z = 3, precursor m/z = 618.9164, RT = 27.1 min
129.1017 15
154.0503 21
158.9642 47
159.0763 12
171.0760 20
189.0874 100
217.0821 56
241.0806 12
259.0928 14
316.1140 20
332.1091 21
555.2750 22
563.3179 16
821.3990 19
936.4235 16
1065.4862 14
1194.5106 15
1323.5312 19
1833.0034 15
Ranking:
* SEDAEEEEDEESSNKK, probability 0.99
Theoretical neutral mass: 1853.7287 Da; Error: -0.7 ppm; Explained intensity: 64%; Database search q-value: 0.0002; From protein: Nuclear localization sequence-binding protein (NSR1, P27476); Organism: Saccharomyces cerevisiae; Observed mass: 1853.727 Da; Residues the ladder does not order: S1-E2, A4-E6, S12-K16
Fragment ions:
129.10 → y1-H2O
189.09 → a2
217.08 → b2
241.08 → internal EE-H2O
259.09 → internal EE
316.11 → internal EDA
332.11 → b3
563.32 → y5
821.40 → y7
936.42 → y8
1194.51 → y10

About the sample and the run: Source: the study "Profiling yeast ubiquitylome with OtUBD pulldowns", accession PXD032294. Organism: Saccharomyces cerevisiae. Sample conditions: material: whole cell lysate, affinity pulldown eluate; medium: YPD; time: mid-exponential phase. Enzymatic digestion was performed using trypsin. Spectrometer: Q Exactive.